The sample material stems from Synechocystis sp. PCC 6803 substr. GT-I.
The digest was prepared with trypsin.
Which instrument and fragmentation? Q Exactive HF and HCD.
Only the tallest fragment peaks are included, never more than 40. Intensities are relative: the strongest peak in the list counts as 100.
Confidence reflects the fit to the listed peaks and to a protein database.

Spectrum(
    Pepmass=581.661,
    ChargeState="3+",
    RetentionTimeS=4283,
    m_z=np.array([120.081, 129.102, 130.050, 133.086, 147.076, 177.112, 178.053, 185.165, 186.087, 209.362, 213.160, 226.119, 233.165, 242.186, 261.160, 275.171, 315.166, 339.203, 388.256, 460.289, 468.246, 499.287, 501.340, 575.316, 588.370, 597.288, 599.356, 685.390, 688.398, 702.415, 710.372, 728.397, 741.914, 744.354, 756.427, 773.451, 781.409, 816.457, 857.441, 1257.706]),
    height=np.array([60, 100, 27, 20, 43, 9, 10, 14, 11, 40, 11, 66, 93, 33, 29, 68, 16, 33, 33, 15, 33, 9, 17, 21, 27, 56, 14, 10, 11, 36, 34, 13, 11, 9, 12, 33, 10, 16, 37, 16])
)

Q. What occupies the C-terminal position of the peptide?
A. Q = glutamine.

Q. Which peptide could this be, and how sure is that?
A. {"IFPQLEEIANSLLKQ": "99%"}

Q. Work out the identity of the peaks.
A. 120.081 [imm(F)] | 130.050 [y1-NH3] | 147.076 [y1] | 186.087 [AN internal] | 226.119 [PQ internal] | 233.165 [a2] | 242.186 [LK internal] | 261.160 [b2] | 275.171 [y2] | 315.166 [NSL internal] | 339.203 [PQL internal] | 388.256 [y3] | 468.246 [PQLE internal] | 499.287 [y9-H2O^2] | 501.340 [y4] | 588.370 [y5] | 597.288 [PQLEE internal] | 599.356 [b5] | 685.390 [y6-NH3] | 702.415 [y6] | 710.372 [PQLEEI internal] | 728.397 [b6] | 741.914 [y13^2] | 756.427 [y7-NH3] | 773.451 [y7] | 857.441 [b7] | 1257.706 [y11]